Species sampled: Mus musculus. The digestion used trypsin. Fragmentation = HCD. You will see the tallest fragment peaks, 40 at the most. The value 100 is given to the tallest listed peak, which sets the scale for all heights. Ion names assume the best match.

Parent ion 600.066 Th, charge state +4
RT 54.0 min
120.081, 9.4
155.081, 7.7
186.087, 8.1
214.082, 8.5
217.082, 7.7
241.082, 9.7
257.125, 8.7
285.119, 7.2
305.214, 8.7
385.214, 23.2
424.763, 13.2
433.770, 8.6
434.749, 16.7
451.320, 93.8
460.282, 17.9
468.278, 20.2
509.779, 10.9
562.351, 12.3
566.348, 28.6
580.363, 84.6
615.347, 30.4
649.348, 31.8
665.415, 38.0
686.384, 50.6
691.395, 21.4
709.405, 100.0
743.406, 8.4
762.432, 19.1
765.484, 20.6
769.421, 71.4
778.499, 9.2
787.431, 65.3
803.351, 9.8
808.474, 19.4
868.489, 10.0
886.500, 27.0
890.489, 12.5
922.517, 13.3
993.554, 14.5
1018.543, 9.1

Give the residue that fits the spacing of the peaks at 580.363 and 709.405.
The spacing comes out at 129.042. That corresponds to glutamate (E), residue mass 129.043.

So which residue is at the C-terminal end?
Lysine, K.

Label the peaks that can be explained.
451.320 [y_1], 580.363 [y_2], 709.405 [y_3], 808.474 [y_4], 922.517 [y_5], 993.554 [y_6], 468.278 [b_1], 615.347 [b_2], 686.384 [b_3], 787.431 [b_4], 886.500 [b_5], 562.351 [y_2-H2O], 691.395 [y_3-H2O], 769.421 [b_4-H2O], 868.489 [b_5-H2O], 186.087 [AN internal], 217.082 [SE internal], 120.081 [immonium F], 305.214 [whole tag]

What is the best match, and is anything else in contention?
- [TMTpro]-YFATVSGSASEANVEEK[TMTpro], probability 99%

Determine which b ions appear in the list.
b1, b2, b3, b4 and b5.

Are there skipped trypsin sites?
No site was missed.